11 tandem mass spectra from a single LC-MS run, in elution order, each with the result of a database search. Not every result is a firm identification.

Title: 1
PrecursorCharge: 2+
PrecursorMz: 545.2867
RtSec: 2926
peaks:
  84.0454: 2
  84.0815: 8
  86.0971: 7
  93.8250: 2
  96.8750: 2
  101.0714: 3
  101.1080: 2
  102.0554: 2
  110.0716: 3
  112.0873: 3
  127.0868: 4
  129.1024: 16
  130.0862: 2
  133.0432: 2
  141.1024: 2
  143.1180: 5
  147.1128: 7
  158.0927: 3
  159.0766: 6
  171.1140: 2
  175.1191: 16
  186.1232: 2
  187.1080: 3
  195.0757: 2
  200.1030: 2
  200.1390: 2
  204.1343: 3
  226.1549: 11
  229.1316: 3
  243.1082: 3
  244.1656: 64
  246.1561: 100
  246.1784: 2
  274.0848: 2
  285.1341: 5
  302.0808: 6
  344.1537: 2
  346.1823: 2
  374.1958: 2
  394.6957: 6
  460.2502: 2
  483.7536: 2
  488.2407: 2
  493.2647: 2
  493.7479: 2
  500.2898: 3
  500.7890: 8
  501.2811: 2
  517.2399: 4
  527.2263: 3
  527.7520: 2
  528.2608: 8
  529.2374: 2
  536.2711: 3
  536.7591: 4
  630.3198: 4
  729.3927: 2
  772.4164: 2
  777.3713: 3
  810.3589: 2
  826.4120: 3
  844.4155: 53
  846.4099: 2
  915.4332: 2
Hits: {"[+57.0215]-RVSTEVDAR": "likely"}
Precursor neutral mass: 1088.559 Da
Peak identities:
  84.0454 imm E-18
  102.0554 imm E
  112.0873 imm R-17
  158.0927 y1-17
  175.1191 y1
  187.1080 int(VS)
  229.1316 y2-17
  246.1561 y2
  344.1537 y3-17
  460.2502 y4
  501.2811 b4
  630.3198 b5
  729.3927 b6
  777.3713 y7
  826.4120 b7-18
  844.4155 b7

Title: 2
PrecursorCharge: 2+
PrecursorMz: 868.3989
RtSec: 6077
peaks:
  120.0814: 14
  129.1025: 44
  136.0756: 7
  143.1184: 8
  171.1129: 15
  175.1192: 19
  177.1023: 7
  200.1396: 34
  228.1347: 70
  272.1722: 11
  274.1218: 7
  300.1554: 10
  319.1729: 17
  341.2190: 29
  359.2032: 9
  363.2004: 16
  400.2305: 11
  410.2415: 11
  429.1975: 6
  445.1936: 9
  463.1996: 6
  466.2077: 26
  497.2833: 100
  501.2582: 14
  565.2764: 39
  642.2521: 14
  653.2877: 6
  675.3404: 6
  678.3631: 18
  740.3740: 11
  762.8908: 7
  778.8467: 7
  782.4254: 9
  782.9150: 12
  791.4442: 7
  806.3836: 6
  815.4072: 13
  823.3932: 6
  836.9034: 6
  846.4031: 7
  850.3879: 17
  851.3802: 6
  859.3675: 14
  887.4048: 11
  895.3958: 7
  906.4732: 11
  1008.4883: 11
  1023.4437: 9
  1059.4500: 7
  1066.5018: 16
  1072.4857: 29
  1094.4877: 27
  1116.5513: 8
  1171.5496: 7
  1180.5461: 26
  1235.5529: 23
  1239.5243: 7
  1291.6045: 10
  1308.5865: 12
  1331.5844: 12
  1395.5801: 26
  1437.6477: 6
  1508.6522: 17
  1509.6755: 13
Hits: {"[+57.0215]-VALC[+57.0215]YGQM[+15.9949]NEPPGAR": "likely"}
Precursor neutral mass: 1734.783 Da
Peak identities:
  129.1025 a1
  136.0756 imm Y
  175.1192 y1
  200.1396 a2
  228.1347 b2
  274.1218 int(LC[+57.0215])
  341.2190 b3
  400.2305 y4
  497.2833 y5
  740.3740 y7
  887.4048 y8
  1008.4883 y10-64
  1072.4857 y10
  1171.5496 y11-64
  1235.5529 y11
  1239.5243 b10
  1331.5844 y12-64
  1395.5801 y12
  1508.6522 y13

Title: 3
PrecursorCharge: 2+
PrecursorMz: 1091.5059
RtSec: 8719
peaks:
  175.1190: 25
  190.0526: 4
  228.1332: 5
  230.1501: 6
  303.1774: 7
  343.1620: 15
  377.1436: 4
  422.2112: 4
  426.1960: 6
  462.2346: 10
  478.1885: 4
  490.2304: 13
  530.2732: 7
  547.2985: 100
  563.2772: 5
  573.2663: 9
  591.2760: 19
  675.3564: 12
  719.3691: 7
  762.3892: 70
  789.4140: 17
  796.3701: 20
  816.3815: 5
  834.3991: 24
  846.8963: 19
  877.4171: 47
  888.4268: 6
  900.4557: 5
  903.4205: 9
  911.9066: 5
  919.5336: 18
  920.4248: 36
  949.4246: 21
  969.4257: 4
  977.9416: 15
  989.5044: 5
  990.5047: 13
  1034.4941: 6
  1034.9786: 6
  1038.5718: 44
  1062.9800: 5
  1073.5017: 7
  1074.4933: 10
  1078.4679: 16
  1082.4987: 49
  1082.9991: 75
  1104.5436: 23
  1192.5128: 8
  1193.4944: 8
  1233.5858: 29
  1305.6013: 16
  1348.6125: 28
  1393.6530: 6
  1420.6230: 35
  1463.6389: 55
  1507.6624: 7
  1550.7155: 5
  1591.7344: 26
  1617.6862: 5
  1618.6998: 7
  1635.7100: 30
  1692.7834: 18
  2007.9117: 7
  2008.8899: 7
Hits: {"GGLDFTKDDENIN[+0.9840]SQPFQR": "near certain"}
PTMs: deamidation on N13; Formula: C93H140N26O35; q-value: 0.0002; Precursor neutral mass: 2180.997 Da; Order not shown by the fragments: P16-F17
Peak identities:
  175.1190 y1
  228.1332 b3
  230.1501 int(TK)
  303.1774 y2
  343.1620 b4
  462.2346 a5
  490.2304 b5
  530.2732 y4-17
  547.2985 y4
  573.2663 b6-18
  591.2760 b6
  675.3564 y5
  719.3691 b7
  762.3892 y6
  796.3701 y13^2+
  816.3815 b8-18
  834.3991 b8
  846.8963 y14^2+
  877.4171 y7
  920.4248 y15^2+
  949.4246 b9
  969.4257 y16-17^2+
  977.9416 y16^2+
  990.5047 y8
  1034.4941 y17^2+
  1078.4679 b10
  1082.4987 parent-18^2+
  1082.9991 parent-17^2+
  1104.5436 y9
  1192.5128 b11
  1233.5858 y10
  1305.6013 b12
  1348.6125 y11
  1420.6230 b13
  1463.6389 y12
  1507.6624 b14
  1591.7344 y13
  1618.6998 b15-17
  1635.7100 b15
  1692.7834 y14

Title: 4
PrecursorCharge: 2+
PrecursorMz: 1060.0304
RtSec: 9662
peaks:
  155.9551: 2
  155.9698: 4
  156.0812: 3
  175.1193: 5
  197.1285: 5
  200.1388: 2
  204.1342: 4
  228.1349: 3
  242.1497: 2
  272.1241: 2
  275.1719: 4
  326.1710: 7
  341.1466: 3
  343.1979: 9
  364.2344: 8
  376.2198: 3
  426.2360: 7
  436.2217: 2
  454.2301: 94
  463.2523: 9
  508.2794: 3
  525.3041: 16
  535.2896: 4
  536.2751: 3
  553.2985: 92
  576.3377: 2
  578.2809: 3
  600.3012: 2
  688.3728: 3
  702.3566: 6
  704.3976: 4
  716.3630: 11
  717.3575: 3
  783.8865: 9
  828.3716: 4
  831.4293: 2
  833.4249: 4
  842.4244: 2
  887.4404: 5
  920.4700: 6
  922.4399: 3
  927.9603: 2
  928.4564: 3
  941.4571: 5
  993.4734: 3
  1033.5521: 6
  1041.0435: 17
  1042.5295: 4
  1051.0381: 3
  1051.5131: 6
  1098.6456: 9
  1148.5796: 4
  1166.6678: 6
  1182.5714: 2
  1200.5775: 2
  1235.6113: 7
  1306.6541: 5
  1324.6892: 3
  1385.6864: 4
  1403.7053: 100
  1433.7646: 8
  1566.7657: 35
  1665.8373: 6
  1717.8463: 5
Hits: {"[+26.0157]-LGEQVYPASDLSEQISTAGK": "likely"}
Precursor neutral mass: 2118.046 Da
Peak identities:
  197.1285 b2
  200.1388 int(QV-28)
  204.1342 y2
  228.1349 int(QV)
  242.1497 int(QI)
  275.1719 y3
  326.1710 b3
  376.2198 y4
  426.2360 a4
  436.2217 b4-18
  454.2301 b4
  463.2523 y5
  508.2794 y10-18^2+
  525.3041 a5
  535.2896 b5-18
  536.2751 b5-17
  553.2985 b5
  576.3377 y6
  702.3566 y14^2+
  704.3976 y7
  716.3630 b6
  783.8865 y15^2+
  920.4700 y9
  1033.5521 y10
  1051.5131 parent-17^2+
  1148.5796 y11
  1182.5714 b11-17
  1235.6113 y12
  1306.6541 y13
  1385.6864 y14-18
  1403.7053 y14
  1566.7657 y15
  1665.8373 y16

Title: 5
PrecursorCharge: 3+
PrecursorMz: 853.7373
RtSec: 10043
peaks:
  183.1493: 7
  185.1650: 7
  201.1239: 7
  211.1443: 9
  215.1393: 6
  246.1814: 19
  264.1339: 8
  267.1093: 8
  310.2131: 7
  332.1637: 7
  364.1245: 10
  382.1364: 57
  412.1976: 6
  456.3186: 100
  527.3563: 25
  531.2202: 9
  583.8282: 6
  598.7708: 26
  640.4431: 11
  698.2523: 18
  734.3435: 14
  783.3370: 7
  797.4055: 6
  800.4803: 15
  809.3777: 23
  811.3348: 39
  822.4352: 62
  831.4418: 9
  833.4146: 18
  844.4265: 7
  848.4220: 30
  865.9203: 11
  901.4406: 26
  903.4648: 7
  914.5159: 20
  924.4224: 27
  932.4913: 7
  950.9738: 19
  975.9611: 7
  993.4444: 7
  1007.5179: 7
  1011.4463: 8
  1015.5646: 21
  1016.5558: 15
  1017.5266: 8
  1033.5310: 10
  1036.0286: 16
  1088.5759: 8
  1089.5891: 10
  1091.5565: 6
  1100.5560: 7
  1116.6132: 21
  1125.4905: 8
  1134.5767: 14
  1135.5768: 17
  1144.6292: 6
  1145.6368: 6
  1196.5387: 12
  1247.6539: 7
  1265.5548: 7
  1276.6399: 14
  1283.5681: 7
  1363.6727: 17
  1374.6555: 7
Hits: {"HEDW[+15.9949]NILSNASC[+57.0215]TTNC[+57.0215]LAPIVK": "likely"}
Precursor neutral mass: 2558.190 Da
Peak identities:
  183.1493 int(PI-28)
  201.1239 int(LS)
  211.1443 int(PI)
  246.1814 y2
  267.1093 b2
  310.2131 int(PIV)
  364.1245 b3-18
  382.1364 b3
  456.3186 y4
  527.3563 y5
  598.7708 b10^2+
  640.4431 y6
  698.2523 b5
  811.3348 b6
  914.5159 y8
  924.4224 b7
  993.4444 b8-18
  1011.4463 b8
  1015.5646 y9
  1116.6132 y10
  1125.4905 b9
  1196.5387 b10
  1265.5548 b11-18
  1276.6399 y11
  1283.5681 b11
  1363.6727 y12

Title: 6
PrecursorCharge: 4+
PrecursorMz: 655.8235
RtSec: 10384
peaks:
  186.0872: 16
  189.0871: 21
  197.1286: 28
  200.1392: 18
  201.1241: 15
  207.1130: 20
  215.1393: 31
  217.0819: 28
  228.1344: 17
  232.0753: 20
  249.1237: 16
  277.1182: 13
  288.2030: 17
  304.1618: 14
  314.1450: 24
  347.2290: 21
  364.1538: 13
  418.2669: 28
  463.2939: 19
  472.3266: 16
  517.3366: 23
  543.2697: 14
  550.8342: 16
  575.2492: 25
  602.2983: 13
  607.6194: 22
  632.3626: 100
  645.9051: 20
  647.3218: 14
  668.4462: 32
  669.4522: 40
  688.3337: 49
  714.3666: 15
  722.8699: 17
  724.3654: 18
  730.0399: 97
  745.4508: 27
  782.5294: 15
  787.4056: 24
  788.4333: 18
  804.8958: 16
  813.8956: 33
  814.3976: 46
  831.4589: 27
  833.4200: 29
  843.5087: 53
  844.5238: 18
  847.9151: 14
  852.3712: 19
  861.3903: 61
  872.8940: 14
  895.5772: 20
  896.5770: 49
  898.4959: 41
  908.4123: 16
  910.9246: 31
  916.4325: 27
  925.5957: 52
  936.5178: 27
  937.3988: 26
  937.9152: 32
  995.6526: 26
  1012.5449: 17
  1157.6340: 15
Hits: {"MKDEAIVC[+57.0215]NIGHFDNEIDVASLK isolated at M+2": "very likely"}
PTMs: carbamidomethylation on C8; Formula: C112H180N30O38S2; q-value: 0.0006; Precursor neutral mass: 2619.265 Da (M+2 peak); Order not shown by the fragments: M1-A5, C8-N15, S21-K23
Peak identities:
  201.1241 y4-17^2+
  347.2290 y3
  418.2669 y4
  517.3366 y5
  543.2697 y10-18^2+
  575.2492 b5
  632.3626 y6
  688.3337 b6
  745.4508 y7
  787.4056 b7
  872.8940 b15^2+
  916.4325 y16^2+

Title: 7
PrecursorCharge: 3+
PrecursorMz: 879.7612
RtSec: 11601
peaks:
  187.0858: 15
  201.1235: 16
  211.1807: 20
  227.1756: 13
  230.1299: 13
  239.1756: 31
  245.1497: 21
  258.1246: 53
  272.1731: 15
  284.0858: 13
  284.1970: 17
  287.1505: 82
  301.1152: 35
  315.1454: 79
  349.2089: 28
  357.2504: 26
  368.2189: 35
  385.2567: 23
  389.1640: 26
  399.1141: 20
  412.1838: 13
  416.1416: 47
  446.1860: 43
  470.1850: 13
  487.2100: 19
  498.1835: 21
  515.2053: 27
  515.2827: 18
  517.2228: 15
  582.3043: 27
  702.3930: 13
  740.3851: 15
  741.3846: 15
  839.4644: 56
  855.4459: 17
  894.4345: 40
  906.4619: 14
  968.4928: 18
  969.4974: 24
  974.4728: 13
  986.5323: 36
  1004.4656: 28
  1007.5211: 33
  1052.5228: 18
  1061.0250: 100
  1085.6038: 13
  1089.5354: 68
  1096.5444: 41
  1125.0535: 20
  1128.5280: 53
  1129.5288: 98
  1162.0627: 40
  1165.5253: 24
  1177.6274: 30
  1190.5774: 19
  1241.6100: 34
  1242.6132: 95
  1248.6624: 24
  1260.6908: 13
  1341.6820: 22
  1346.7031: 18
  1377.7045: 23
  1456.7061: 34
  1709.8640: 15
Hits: {"[+57.0215]-AWMAPADQPHENFVFPEEVLPR": "long shot"}
Precursor neutral mass: 2636.262 Da
Peak identities:
  272.1731 y2
  287.1505 a2
  315.1454 b2
  385.2567 y3
  389.1640 int(WMA)
  412.1838 int(PADQ)
  446.1860 b3
  517.2228 b4
  839.4644 y7
  969.4974 y8-17
  986.5323 y8
  1061.0250 y18^2+
  1085.6038 y9
  1096.5444 y19^2+
  1162.0627 y20^2+
  1346.7031 y11
  1709.8640 y14

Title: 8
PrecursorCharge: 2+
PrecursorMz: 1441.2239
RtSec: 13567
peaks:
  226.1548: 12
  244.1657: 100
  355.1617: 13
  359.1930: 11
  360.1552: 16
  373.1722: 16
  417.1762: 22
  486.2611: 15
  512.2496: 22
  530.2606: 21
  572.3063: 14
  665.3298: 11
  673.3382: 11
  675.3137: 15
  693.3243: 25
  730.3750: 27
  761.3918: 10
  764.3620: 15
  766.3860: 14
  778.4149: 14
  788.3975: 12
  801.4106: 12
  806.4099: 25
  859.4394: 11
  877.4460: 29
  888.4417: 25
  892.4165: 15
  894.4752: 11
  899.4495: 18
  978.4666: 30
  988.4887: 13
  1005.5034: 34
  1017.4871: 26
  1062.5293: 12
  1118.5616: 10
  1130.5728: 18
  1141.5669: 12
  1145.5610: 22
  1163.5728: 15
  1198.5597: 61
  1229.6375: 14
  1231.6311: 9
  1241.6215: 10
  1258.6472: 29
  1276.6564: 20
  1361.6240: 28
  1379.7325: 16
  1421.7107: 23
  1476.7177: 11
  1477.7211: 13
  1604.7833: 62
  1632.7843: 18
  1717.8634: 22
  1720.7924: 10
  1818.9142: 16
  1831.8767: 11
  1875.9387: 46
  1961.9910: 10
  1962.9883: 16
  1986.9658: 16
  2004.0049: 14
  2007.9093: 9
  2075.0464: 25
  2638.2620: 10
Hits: {"LGPFDYLAQGTLYPDVIESAGTNVDPK isolated at M+1": "near certain"}
PTMs: none; Formula: C131H198N30O43; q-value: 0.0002; Precursor neutral mass: 2880.433 Da (M+1 peak); Order not shown by the fragments: L1-D5, Y13-D15, G21-T22, N23-V24, P26-K27
Peak identities:
  226.1548 y2-18
  244.1657 y2
  359.1930 y3
  360.1552 int(PFD)
  417.1762 int(GPFD)
  512.2496 b5-18
  530.2606 b5
  572.3063 y5
  665.3298 a6
  675.3137 b6-18
  693.3243 b6
  730.3750 y7
  778.4149 a7
  788.3975 b7-18
  801.4106 y8
  806.4099 b7
  859.4394 y16^2+
  877.4460 b8
  888.4417 y9
  988.4887 b9-17
  1005.5034 b9
  1017.4871 y10
  1062.5293 b10
  1130.5728 y11
  1145.5610 b11-18
  1163.5728 b11
  1229.6375 y12
  1258.6472 b12-18
  1276.6564 b12
  1421.7107 b13-18
  1604.7833 y15
  1717.8634 y16
  1818.9142 y17
  1875.9387 y18
  1986.9658 y19-17
  2004.0049 y19
  2075.0464 y20

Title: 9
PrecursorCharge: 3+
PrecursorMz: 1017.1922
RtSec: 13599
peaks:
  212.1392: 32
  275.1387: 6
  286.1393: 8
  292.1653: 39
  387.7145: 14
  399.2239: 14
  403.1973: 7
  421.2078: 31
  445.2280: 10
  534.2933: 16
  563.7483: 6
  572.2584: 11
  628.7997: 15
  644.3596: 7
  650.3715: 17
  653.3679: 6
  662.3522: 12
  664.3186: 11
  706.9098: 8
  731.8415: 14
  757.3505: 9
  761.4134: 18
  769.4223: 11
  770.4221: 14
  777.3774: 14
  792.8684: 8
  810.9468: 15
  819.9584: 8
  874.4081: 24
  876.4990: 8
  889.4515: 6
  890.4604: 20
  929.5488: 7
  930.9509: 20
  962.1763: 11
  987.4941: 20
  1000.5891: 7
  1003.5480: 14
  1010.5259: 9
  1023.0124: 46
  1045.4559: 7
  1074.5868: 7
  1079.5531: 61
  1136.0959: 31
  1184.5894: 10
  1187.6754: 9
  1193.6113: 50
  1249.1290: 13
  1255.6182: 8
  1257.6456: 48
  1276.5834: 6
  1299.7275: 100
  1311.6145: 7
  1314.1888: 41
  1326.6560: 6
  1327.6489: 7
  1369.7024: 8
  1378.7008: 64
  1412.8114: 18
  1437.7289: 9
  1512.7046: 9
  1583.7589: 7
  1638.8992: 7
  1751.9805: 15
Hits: {"YKELQDIIAILGLDELSEDDRQTVDR isolated at M+2": "near certain"}
PTMs: none; Formula: C131H215N35O48; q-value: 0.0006; Precursor neutral mass: 3048.555 Da (M+2 peak); Order not shown by the fragments: Y1-K2, G12-D14, E15-D19, R21-R26
Peak identities:
  275.1387 b2-17
  286.1393 int(GLD)
  292.1653 b2
  387.7145 y6^2+
  399.2239 int(LGLD)
  403.1973 b3-18
  421.2078 b3
  445.2280 y7^2+
  534.2933 b4
  662.3522 b5
  731.8415 y12^2+
  777.3774 b6
  874.4081 y15^2+
  889.4515 y7
  890.4604 b7
  930.9509 y16^2+
  987.4941 y17^2+
  1003.5480 b8
  1010.5259 parent-18^3+
  1023.0124 y18^2+
  1074.5868 b9
  1079.5531 y19^2+
  1136.0959 y20^2+
  1187.6754 b10
  1193.6113 y21^2+
  1249.1290 y22-17^2+
  1257.6456 y22^2+
  1314.1888 y23^2+
  1369.7024 y24-18^2+
  1378.7008 y24^2+

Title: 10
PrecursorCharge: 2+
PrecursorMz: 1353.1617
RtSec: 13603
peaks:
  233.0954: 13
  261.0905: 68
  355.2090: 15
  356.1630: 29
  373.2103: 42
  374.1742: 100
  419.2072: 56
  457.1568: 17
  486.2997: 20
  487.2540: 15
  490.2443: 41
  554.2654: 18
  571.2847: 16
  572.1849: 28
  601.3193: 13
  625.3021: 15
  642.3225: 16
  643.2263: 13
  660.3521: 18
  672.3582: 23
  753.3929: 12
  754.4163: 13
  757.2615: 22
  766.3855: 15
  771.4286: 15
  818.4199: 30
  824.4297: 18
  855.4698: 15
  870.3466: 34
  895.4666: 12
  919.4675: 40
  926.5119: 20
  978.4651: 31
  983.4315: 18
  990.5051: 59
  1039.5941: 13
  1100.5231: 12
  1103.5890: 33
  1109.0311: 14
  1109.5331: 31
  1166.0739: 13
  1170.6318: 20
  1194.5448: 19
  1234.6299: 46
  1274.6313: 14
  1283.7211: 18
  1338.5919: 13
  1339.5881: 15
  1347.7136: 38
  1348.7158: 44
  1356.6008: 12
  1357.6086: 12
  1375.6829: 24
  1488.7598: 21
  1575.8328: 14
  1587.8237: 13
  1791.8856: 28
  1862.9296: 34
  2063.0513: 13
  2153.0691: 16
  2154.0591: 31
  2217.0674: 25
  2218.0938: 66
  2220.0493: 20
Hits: {"EMLLPDDEDANIIMLATGTGIAPM[+15.9949]R isolated at M+2": "very likely"}
PTMs: oxidation on M24; Formula: C114H191N29O40S3; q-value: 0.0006; Precursor neutral mass: 2704.309 Da (M+2 peak); Order not shown by the fragments: E1-M2, P5-I12, G18-T19, G20-I21, P23-R25
Peak identities:
  233.0954 a2
  261.0905 b2
  355.2090 y3-64
  356.1630 b3-18
  374.1742 b3
  419.2072 y3
  457.1568 int(PDDE)
  487.2540 b4
  490.2443 y4
  572.1849 int(PDDED)
  660.3521 y6
  754.4163 y8-64
  818.4199 y8
  855.4698 y9-64
  919.4675 y9
  926.5119 y10-64
  990.5051 y10
  1039.5941 y11-64
  1100.5231 y21-17^2+
  1103.5890 y11
  1109.0311 y21^2+
  1109.5331 y21^2+ M+1
  1170.6318 y12-64
  1234.6299 y12
  1283.7211 y13-64
  1338.5919 b12-18
  1339.5881 b12-18 M+1
  1347.7136 y13
  1348.7158 y13 M+1
  1356.6008 b12
  1357.6086 b12 M+1
  2153.0691 y21-64
  2154.0591 y21-64 M+1
  2217.0674 y21

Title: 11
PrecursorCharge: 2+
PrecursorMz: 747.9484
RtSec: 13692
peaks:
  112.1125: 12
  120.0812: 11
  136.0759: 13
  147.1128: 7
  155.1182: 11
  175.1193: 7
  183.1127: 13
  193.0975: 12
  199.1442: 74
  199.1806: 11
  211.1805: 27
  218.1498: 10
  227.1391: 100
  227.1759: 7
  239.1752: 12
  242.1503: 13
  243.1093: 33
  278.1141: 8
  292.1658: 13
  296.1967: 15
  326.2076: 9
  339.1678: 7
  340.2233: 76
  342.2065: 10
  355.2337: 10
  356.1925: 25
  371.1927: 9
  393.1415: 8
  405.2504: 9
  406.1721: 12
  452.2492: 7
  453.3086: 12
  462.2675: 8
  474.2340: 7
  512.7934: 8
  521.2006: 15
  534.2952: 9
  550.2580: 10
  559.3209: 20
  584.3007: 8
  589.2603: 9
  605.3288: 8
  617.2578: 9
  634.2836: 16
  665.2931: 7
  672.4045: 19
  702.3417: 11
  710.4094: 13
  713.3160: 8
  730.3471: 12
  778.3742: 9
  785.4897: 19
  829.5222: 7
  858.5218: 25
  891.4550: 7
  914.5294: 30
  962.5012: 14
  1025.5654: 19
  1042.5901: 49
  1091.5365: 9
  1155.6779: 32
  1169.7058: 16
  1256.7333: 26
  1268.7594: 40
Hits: {"[+26.0157]-TVLIQELINNIAK": "very likely"}
PTMs: an acetaldehyde adduct on the N-terminus; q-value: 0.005; Precursor neutral mass: 1493.882 Da; Order not shown by the fragments: T1-V2, N9-I11
Peak identities:
  147.1128 y1
  199.1442 a2
  199.1806 int(LI-28)
  218.1498 y2
  227.1391 b2
  227.1759 int(LI)
  242.1503 int(IQ)
  340.2233 b3
  355.2337 int(LIQ)
  371.1927 int(IQE)
  453.3086 b4
  512.7934 y9-18^2+
  559.3209 y5
  672.4045 y6
  710.4094 b6
  785.4897 y7
  914.5294 y8
  1025.5654 y9-17
  1042.5901 y9
  1155.6779 y10
  1268.7594 y11

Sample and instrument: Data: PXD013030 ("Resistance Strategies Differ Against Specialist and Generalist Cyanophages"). Sample details: organism: Synechococcus; treatment: cyanophage infection. Peptides were generated by digestion with trypsin. The mass spectrometer used was Q Exactive, with HCD as the fragmentation method.